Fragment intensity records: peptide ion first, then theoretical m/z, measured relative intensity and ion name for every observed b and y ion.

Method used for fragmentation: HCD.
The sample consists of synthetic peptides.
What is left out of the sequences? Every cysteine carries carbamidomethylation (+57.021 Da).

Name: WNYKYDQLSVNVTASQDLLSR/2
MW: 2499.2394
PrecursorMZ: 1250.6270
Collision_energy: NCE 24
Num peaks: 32
175.12 17 y1
262.15 21 y2
301.13 16 b2
375.24 15 y3
464.19 31 b3
488.32 66 y4
592.29 16 b4
603.35 16 y5
731.40 10 y6
755.35 25 b5
818.44 25 y7
870.38 84 b6
889.47 35 y8
990.52 73 y9
998.44 24 b7
1019.03 42 y18++
1089.59 32 y10
1100.57 64 y19++
1111.52 61 b8
1198.55 18 b9
1203.63 100 y11
1297.62 51 b10
1302.70 30 y12
1389.73 88 y13
1411.66 10 b11
1502.82 23 y14
1510.73 26 b12
1611.78 11 b13
1630.88 54 y15
1682.82 20 b14
1745.90 29 y16
1908.97 39 y17

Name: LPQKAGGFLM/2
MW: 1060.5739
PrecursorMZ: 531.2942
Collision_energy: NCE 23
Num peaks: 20
150.06 15 y1
211.14 6 b2
263.14 8 y2
339.20 2 b3
400.23 6 b8++
410.21 1 y3
426.23 4 y8++
456.77 31 b9++
467.23 1 y4
467.30 2 b4
474.75 100 y9++
524.25 1 y5
538.33 2 b5
595.29 1 y6
652.38 1 b7
723.39 5 y7
799.45 16 b8
851.44 13 y8
912.53 18 b9
948.50 6 y9

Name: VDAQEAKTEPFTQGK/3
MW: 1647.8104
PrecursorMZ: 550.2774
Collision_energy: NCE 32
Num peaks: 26
147.11 5 y1
204.13 25 y2
215.10 62 b2
286.14 10 b3
332.19 15 y3
339.18 28 y6++
414.20 1 b4
433.24 27 y4
518.28 7 y9++
553.80 11 y10++
580.31 15 y5
614.28 2 b6
618.32 16 y11++
677.36 94 y6
682.35 15 y12++
717.86 69 y13++
723.35 1 b13++
742.37 2 b7
775.38 100 y14++
806.40 12 y7
843.42 5 b8
907.45 40 y8
972.46 4 b9
1035.55 17 y9
1106.58 16 y10
1235.63 9 y11

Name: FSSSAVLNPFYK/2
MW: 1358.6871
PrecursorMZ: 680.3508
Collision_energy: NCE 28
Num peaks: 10
147.11 54 y1
235.11 56 b2
554.30 86 y4
668.34 85 y5
781.42 100 y6
880.49 95 y7
951.53 60 y8
1038.56 39 y9
1125.59 51 y10
1212.63 23 y11

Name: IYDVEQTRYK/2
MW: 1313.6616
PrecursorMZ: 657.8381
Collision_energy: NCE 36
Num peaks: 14
147.11 5 y1
277.15 17 b2
310.18 3 y2
392.18 28 b3
462.25 3 y7++
466.28 3 y3
519.76 3 y8++
567.32 15 y4
601.30 12 y9++
695.38 32 y5
824.43 53 y6
923.49 47 y7
1038.52 100 y8
1201.58 27 y9

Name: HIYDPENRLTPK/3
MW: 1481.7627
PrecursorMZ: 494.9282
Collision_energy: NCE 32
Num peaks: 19
147.11 55 y1
244.17 75 y2
251.15 86 b2
345.21 5 y3
364.72 10 y6++
414.21 10 b3
477.77 100 y8++
513.24 17 b8++
529.24 69 b4
535.29 9 y9++
569.79 14 b9++
616.82 24 y10++
620.31 23 b10++
673.36 5 y11++
728.44 12 y6
755.34 4 b6
857.48 11 y7
954.54 28 y8
1069.56 9 y9

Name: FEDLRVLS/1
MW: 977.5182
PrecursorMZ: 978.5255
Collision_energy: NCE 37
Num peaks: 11
219.13 2 y2
277.12 19 b2
318.20 1 y3
392.15 60 b3
474.30 7 y4
505.23 5 b4
587.39 100 y5
661.33 33 b5
702.41 9 y6
760.40 7 b6
873.48 6 b7

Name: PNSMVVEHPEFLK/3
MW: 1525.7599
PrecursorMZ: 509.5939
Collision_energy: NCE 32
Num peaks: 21
147.11 68 y1
212.10 40 b2
260.20 41 y2
299.14 15 b3
385.71 15 y6++
430.18 14 b4
499.77 16 y8++
529.24 18 b5
536.31 4 y4
549.30 27 y9++
560.76 16 b10++
614.82 6 y10++
633.36 100 y5
658.34 17 y11++
715.36 20 y12++
757.35 7 b7
770.42 33 y6
894.41 6 b8
899.46 37 y7
998.53 49 y8
1097.60 18 y9

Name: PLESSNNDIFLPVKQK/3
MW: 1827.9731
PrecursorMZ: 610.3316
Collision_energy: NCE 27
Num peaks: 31
147.11 6 y1
211.14 24 b2
275.17 6 y2
300.20 23 y5++
340.19 13 b3
356.74 7 y6++
403.27 9 y3
427.22 5 b4
430.27 10 y7++
486.82 8 y8++
502.33 3 y4
514.25 2 b5
544.33 2 y9++
599.39 100 y5
628.29 5 b6
658.37 8 y11++
701.89 5 y12++
712.47 25 y6
742.34 4 b7
745.40 23 y13++
809.93 58 y14++
841.94 1 b15++
857.36 53 b8
859.54 54 y7
866.47 25 y15++
970.45 20 b9
972.62 6 y8
1087.65 2 y9
1117.52 12 b10
1201.69 1 y10
1230.60 2 b11

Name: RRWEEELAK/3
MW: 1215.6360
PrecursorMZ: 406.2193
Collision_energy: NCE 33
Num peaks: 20
147.11 14 y1
157.11 1 b2++
218.15 5 y2
250.15 1 b3++
313.21 1 b2
314.67 7 b4++
331.23 1 y3
379.19 19 b5++
443.71 100 b6++
452.72 1 y7++
460.28 1 y4
499.29 1 b3
500.25 25 b7++
535.77 9 b8++
589.32 1 y5
628.33 1 b4
718.36 1 y6
757.37 1 b5
886.42 2 b6
999.50 1 b7

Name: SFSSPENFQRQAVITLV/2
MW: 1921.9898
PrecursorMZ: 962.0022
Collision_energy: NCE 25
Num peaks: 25
231.17 40 y2
235.11 36 b2
322.14 11 b3
332.22 17 y3
409.17 12 b4
445.30 17 y4
544.37 6 y5
654.80 12 b11++
690.32 86 b12++
739.85 100 b13++
757.92 16 y13++
796.40 42 b14++
846.92 51 b15++
896.38 7 b8
899.57 6 y8
903.46 7 b16++
1027.63 8 y9
1174.69 7 y10
1180.54 9 b10
1288.74 11 y11
1308.60 10 b11
1379.63 26 b12
1478.70 51 b13
1514.83 33 y13
1591.79 42 b14

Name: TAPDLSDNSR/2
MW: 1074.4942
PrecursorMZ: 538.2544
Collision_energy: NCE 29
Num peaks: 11
173.09 8 b2
175.12 2 y1
376.19 1 y3
452.21 100 y8++
487.73 2 y9++
491.22 1 y4
578.25 7 y5
691.34 9 y6
806.36 5 y7
814.36 23 b8
903.42 13 y8